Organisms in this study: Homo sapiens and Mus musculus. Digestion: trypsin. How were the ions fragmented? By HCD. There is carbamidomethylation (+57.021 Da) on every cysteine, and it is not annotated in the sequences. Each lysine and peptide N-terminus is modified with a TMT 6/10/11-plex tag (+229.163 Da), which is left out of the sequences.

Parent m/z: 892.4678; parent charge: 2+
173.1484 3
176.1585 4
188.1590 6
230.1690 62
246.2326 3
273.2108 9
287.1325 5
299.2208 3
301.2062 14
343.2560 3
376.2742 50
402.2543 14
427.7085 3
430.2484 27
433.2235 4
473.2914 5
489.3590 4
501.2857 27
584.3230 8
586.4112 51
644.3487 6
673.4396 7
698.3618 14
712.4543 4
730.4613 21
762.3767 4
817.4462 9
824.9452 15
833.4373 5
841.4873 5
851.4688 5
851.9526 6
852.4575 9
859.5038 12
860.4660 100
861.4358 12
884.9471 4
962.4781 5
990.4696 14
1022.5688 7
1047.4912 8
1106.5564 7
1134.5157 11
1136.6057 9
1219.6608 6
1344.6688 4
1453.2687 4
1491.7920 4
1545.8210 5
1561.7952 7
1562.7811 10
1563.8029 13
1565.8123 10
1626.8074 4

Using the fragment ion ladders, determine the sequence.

Precursor at m/z 892.4678 and 2+, hence neutral mass 1782.921 Da.

Reading the y ions from the C-terminus, with water plus a proton (19.018) as the start:
y1 376.2742: +357.2564 = K(+229.16)
y2 489.3590: +113.0848 = L/I
y3 586.4112: +97.0522 = P
y4 673.4396: +87.0284 = S
y5 730.4613: +57.0217 = G
y6 859.5038: +129.0425 = E
y7 1022.5688: +163.0650 = Y
y8 1136.6057: +114.0369 = N
Whole peptide (MH+) minus the last y ion: 647.32 = a gap, not read here

b series, reading in from the N-terminus, initial value a proton (1.007):
b1 301.2062: +300.1989 = A with the terminal +229.16
b2 430.2484: +129.0422 = E
b3 501.2857: +71.0373 = A

Given the precursor mass, the b ion at 501.2857 and the y ion at 1136.6057 break bonds that are 147.04 apart: M(+15.99)

The matching peptide is AEAM[Oxidation]NYEGSPIK; 1782.923 Da is its calculated mass. Telling L from I takes more than these masses.

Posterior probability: 0.99
Identified fragments: 860.4660 is precursor-CH4SO++ | 230.1690 is tag ion | 586.4112 is y3 | 376.2742 is y1 | 430.2484 is b2 | 501.2857 is b3 | 730.4613 is y5 | 301.2062 is b1 | 698.3618 is b5-CH4SO | 402.2543 is a2 | 990.4696 is b7-CH4SO | 859.5038 is y6 | 1134.5157 is b9-CH4SO | 273.2108 is a1 | 1136.6057 is y8 | 1047.4912 is b8-CH4SO | 584.3230 is b4-CH4SO | 673.4396 is y4 | 1022.5688 is y7 | 473.2914 is a3 | 841.4873 is y6-H2O | 712.4543 is y5-H2O | 489.3590 is y2